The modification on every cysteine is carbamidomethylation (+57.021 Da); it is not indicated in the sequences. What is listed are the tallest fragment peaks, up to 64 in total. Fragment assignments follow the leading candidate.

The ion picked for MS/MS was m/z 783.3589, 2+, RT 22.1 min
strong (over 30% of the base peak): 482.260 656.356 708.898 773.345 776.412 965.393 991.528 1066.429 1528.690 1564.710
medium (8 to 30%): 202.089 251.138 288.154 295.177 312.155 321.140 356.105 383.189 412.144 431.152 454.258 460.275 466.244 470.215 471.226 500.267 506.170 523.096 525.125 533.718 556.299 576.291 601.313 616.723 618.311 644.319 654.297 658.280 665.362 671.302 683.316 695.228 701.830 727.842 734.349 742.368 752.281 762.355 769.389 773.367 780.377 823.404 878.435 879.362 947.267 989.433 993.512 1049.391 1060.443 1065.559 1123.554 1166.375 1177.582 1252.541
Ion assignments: none
Assignment: no reliable match

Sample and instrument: Organism: Nicotiana benthamiana. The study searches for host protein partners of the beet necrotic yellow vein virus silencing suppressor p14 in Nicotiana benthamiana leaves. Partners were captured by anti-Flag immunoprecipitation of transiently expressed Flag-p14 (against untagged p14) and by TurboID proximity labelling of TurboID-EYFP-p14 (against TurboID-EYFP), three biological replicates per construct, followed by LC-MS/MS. The sample: material: leaf; treatment: TurboID-EYFP-p14 (bait); extract: streptavidin enrichment of biotinylated proteins; dose: 200 µM biotin; time: 40 h post-infiltration plus 6 h biotin; method: timsTOF Pro 2, DDA. Digestion of the proteins employed trypsin.